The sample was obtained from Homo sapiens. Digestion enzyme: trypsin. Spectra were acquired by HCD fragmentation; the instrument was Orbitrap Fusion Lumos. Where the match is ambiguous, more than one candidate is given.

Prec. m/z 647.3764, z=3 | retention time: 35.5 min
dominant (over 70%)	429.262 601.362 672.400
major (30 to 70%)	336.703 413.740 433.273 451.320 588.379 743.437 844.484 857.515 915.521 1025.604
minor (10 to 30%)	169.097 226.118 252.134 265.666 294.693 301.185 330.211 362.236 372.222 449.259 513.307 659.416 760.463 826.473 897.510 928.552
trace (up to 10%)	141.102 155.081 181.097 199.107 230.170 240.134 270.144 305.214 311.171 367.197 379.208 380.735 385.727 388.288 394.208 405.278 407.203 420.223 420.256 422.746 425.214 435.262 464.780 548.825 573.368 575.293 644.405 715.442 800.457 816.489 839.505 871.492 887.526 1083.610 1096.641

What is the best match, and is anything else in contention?
1. [+304.2071]-GAPAAATAPAPTAHK[+304.2071] (99%)

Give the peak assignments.
* 141.102 = int AP-CO
* 169.097 = int AP
* 181.097 = int PT-H2O
* 199.107 = int PT
* 240.134 = int APA
* 252.134 = int TAP-H2O
* 270.144 = int TAP
* 294.693 = y2^2
* 305.214 = intact tag
* 311.171 = int APAA
* 330.211 = y3^2
* 362.236 = b1
* 367.197 = int PAPT
* 372.222 = y4-NH3^2
* 380.735 = y4^2
* 405.278 = a2
* 407.203 = int PTAH
* 420.256 = y5-H2O^2
* 429.262 = y5^2
* 433.273 = b2
* 451.320 = y1
* 464.780 = y6^2
* 513.307 = y7^2
* 548.825 = y8^2
* 573.368 = a4
* 575.293 = int PAPTAH
* 588.379 = y2
* 601.362 = b4
* 644.405 = a5
* 659.416 = y3
* 672.400 = b5
* 715.442 = a6
* 743.437 = b6
* 760.463 = y4
* 816.489 = a7
* 826.473 = b7-H2O
* 839.505 = y5-H2O
* 844.484 = b7
* 857.515 = y5
* 887.526 = a8
* 897.510 = b8-H2O
* 915.521 = b8
* 928.552 = y6
* 1025.604 = y7
* 1083.610 = b10
* 1096.641 = y8

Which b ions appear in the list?
b1, b2, b4, b5, b6, b7, b8 and b10.

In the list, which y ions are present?
y1, y2, y3, y4, y5, y6, y7 and y8.

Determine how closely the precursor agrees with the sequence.
Calculation gives m/z 647.3785, hence an error of -3.2 ppm.